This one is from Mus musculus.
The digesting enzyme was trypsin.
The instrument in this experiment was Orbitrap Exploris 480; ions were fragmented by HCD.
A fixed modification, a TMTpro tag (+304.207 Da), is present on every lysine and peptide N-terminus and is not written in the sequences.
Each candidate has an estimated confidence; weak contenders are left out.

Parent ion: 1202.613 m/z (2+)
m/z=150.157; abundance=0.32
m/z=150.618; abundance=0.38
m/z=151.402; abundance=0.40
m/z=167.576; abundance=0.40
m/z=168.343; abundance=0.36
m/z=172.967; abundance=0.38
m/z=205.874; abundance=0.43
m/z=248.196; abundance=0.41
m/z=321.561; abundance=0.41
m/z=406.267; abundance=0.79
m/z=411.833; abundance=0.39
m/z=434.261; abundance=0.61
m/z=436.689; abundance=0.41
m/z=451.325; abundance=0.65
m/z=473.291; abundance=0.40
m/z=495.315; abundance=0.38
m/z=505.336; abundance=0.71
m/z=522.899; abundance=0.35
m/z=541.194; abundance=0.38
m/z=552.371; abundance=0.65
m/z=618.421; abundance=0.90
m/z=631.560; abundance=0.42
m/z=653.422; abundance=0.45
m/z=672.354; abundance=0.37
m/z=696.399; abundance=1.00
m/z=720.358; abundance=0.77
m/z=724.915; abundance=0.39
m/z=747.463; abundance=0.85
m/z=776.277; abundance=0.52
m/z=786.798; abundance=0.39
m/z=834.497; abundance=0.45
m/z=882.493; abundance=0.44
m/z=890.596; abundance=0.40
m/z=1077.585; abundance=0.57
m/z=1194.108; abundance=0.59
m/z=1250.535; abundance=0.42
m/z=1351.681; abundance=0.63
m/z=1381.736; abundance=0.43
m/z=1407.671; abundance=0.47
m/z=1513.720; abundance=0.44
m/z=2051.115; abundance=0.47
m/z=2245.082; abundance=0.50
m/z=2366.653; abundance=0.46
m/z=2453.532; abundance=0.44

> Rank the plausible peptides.
TVLESGGETGDGDNDTTK
Confidence: near certain, 99%

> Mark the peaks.
406.267 -> b1 | 451.325 -> y1 | 505.336 -> b2 | 552.371 -> y2 | 618.421 -> b3 | 653.422 -> y3 | 747.463 -> b4 | 834.497 -> b5 | 882.493 -> y5 | 1077.585 -> b8 | 1194.108 -> precursor-NH3++ | 1513.720 -> y12

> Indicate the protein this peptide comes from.
H/ACA ribonucleoprotein complex subunit DKC1 (Dkc1, Q9ESX5), residues 477 to 494.

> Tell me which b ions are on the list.
b1, b2, b3, b4, b5 and b8.